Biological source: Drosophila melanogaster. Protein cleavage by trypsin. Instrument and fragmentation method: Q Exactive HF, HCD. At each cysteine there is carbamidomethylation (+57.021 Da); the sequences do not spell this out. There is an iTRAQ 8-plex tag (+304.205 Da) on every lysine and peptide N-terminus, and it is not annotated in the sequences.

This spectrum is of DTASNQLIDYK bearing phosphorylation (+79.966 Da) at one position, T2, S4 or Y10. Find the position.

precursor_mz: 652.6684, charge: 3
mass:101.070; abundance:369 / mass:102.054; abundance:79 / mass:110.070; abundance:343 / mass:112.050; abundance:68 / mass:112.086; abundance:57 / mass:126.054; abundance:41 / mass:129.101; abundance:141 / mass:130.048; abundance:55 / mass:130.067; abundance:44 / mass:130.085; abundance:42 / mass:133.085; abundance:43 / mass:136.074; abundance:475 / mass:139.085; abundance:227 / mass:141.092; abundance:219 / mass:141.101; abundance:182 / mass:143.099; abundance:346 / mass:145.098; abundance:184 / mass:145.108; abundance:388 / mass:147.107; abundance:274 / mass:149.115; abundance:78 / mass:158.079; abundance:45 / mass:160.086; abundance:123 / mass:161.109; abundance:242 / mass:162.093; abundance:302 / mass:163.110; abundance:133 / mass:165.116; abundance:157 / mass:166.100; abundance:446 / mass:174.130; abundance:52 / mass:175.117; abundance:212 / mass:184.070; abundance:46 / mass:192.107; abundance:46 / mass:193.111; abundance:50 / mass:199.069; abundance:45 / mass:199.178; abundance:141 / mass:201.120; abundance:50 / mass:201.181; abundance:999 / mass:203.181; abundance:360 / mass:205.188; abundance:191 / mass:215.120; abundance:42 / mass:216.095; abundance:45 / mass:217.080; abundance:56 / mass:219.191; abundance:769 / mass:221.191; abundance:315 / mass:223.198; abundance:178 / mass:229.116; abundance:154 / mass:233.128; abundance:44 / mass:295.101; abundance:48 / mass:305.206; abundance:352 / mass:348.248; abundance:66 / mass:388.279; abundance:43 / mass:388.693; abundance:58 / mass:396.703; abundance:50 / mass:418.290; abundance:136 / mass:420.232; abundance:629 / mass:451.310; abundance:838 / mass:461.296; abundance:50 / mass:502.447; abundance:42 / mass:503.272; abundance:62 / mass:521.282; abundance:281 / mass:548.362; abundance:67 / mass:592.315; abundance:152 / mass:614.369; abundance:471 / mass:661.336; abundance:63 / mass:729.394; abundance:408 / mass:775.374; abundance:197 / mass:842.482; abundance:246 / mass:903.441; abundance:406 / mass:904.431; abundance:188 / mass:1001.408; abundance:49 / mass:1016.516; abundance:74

Fits S4, not T2: b_2 at 521.282 and b_3 at 592.315. Placement on S4 fits y_2 at 614.369, y_3 at 729.394 and y_4 at 842.482; placement on Y10 does not. The site of modification is S4; the peptide is DTAS[+79.9663]NQLIDYK.

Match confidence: firm, 99%
Fragment assignments: 451.310 y_1; 420.232 b_1; 136.074 immonium Y; 614.369 y_2; 729.394 y_3; 903.441 b_6-98; 101.070 immonium Q; 305.206 whole tag; 521.282 b_2; 842.482 y_4; 775.374 b_5-98; 592.315 b_3; 1016.516 b_7-98; 661.336 b_4-98; 503.272 b_2-18; 1001.408 b_6